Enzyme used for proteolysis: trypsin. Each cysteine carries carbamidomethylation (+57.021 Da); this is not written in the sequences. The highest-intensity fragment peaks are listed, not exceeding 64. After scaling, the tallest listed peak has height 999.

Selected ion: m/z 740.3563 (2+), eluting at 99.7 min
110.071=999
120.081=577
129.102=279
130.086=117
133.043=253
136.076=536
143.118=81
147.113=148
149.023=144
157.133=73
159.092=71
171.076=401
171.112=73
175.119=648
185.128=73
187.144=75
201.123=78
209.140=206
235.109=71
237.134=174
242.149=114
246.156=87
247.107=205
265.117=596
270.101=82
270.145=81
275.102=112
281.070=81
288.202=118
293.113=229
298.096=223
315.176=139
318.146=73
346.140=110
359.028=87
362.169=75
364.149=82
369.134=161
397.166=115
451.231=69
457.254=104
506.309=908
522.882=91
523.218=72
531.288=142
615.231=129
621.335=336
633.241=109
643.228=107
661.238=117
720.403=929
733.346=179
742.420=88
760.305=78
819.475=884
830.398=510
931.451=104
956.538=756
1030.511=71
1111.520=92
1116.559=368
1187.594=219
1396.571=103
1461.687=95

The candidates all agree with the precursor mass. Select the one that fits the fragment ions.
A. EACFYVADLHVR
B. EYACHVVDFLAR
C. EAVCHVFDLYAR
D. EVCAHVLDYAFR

B. Matched b and y ions by option: 1 for A, 13 for B, 2 for C and 1 for D.

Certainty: firm, 99%
Matched peaks:
175.119	y1
246.156	y2
506.309	y4
621.335	y5
720.403	y6
819.475	y7
956.538	y8
1116.559	y9
1187.594	y10
293.113	b2
364.149	b3
661.238	b5
760.305	b6
275.102	b2-H2O
346.140	b3-H2O
643.228	b5-H2O
265.117	a2
633.241	a5
157.133	internal LA-CO
185.128	internal LA
209.140	internal HV-CO
235.109	internal YA
237.134	internal HV
270.101	internal CH-CO
298.096	internal CH
362.169	internal VDF
369.134	internal ACH
397.166	internal CHV
451.231	internal HVVD
110.071	immonium H
120.081	immonium F
133.043	immonium C(cam)
136.076	immonium Y